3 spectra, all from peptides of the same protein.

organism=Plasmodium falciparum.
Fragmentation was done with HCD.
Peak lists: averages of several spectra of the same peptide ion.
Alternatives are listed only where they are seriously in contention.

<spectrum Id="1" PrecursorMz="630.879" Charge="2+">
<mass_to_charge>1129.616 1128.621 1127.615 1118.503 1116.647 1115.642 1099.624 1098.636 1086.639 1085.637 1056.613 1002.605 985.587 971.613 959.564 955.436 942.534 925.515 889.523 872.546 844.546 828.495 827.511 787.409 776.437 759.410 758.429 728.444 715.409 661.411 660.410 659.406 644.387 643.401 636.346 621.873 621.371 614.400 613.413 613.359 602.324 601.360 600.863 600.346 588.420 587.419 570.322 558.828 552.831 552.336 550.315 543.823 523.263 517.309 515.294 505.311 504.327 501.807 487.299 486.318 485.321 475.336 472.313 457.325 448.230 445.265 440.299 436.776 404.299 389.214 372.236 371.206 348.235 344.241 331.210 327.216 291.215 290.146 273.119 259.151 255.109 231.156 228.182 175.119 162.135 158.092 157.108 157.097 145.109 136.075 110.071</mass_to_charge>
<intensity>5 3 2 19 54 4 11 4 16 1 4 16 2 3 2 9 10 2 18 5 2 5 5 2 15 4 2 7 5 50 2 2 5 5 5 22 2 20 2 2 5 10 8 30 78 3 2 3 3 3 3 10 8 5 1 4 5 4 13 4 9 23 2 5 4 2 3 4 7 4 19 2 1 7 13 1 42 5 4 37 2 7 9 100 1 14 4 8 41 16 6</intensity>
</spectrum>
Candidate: [iTRAQ4plex]-NLLDK[iTRAQ4plex]VDR
Probability correct: 0.99
Competing matches: -
Peak annotations: 175.119 (y1), 290.146 (y2), 389.214 (y3), 661.411 (y4), 331.210 (y4++), 776.437 (y5), 889.523 (y6), 445.265 (y6++), 1002.605 (y7), 501.807 (y7++), 259.151 (b1), 372.236 (b2), 485.321 (b3), 600.346 (b4), 872.546 (b5), 436.776 (b5++), 971.613 (b6), 1086.639 (b7), 543.823 (b7++), 157.108 (y1-H2O), 158.092 (y1-NH3), 273.119 (y2-NH3), 371.206 (y3-H2O), 643.401 (y4-H2O), 644.387 (y4-NH3), 758.429 (y5-H2O), 759.410 (y5-NH3), 985.587 (y7-NH3), 231.156 (a1), 344.241 (a2), 457.325 (a3), 844.546 (a5), 621.873 (parent-H2O++), 487.299 (internal-DK[iTRAQ4plex]V), 602.324 (internal-DK[iTRAQ4plex]VD), 614.400 (internal-LLDK[iTRAQ4plex]), 145.109 (intact tag), 486.318 (b3 isotope), 601.360 (b4 isotope)

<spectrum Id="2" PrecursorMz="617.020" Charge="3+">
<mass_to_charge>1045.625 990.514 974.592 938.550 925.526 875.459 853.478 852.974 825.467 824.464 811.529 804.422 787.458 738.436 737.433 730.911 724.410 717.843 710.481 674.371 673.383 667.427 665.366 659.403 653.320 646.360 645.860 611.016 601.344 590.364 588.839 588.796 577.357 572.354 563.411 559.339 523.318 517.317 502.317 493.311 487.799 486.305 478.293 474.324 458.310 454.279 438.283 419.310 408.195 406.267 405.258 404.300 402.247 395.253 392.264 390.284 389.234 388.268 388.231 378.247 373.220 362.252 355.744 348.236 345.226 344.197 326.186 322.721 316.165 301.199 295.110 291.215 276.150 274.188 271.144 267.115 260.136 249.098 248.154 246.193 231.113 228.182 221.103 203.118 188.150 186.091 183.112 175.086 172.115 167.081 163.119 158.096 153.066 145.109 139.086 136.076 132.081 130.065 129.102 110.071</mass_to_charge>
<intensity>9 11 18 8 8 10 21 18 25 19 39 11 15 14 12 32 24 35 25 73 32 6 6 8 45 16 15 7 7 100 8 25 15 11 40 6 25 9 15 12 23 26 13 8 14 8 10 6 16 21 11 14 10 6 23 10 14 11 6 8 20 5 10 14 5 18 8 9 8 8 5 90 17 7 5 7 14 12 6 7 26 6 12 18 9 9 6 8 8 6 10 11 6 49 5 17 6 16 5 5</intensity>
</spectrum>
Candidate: [iTRAQ4plex]-MIIGGGMAYTFK[iTRAQ4plex]K[iTRAQ4plex]
Probability correct: 0.99
Competing matches: -
Peak annotations: 291.215 (y1), 563.411 (y2), 710.481 (y3), 355.744 (y3++), 811.529 (y4), 406.267 (y4++), 974.592 (y5), 487.799 (y5++), 1045.625 (y6), 523.318 (y6++), 588.839 (y7++), 645.860 (y9++), 674.371 (y10++), 730.911 (y11++), 787.458 (y12++), 276.150 (b1), 389.234 (b2), 502.317 (b3), 559.339 (b4), 673.383 (b6), 804.422 (b7), 875.459 (b8), 274.188 (y1-NH3), 665.366 (y10-H2O++), 248.154 (a1), 474.324 (a3), 611.016 (parent-H2O+++), 136.076 (Imm-Y), 145.109 (intact tag), 646.360 (y9++ isotope)

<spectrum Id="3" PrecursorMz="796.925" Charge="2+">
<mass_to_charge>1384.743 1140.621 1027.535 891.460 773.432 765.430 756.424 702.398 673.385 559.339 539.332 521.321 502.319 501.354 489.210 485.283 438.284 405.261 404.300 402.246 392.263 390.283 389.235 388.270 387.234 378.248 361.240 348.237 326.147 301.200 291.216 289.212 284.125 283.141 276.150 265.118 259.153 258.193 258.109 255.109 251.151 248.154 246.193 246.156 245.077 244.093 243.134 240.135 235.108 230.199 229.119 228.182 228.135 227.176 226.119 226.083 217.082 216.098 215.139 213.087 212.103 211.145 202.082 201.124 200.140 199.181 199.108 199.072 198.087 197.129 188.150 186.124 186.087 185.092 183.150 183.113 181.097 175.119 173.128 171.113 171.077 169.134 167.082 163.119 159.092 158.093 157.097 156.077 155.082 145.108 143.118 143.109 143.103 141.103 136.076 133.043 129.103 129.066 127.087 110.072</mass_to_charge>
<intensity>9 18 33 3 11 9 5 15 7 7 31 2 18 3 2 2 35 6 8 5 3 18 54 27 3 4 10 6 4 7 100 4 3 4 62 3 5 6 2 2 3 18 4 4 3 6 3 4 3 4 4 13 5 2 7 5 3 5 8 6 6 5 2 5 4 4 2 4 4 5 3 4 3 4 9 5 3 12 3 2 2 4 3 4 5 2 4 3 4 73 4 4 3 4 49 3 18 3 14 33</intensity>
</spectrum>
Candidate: [iTRAQ4plex]-MIIGGGM[Oxidation]AYTFK[iTRAQ4plex]
Probability correct: 0.99
Competing matches: -
Peak annotations: 291.216 (y1), 438.284 (y2), 539.332 (y3), 702.398 (y4), 773.432 (y5), 276.150 (b1), 389.235 (b2), 502.319 (b3), 559.339 (b4), 673.385 (b6), 891.460 (b8), 521.321 (y3-H2O), 1027.535 (y9-CH4SO), 1140.621 (y10-CH4SO), 756.424 (b7-CH4SO), 248.154 (a1), 361.240 (a2), 143.118 (internal-IG-CO), 171.113 (internal-IG), 199.181 (internal-II-CO), 227.176 (internal-II), 228.135 (internal-IGG), 235.108 (internal-AY), 265.118 (internal-YT), 136.076 (Imm-Y), 145.108 (intact tag)

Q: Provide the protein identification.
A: Phosphoglycerate kinase (PGK, P27362).

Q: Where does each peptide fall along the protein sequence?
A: NLLDKVDR (225-232), MIIGGGMAYTFK (233-244), MIIGGGMAYTFKK (233-245).

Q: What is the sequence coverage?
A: 5% coverage, from 21 of 416 residues.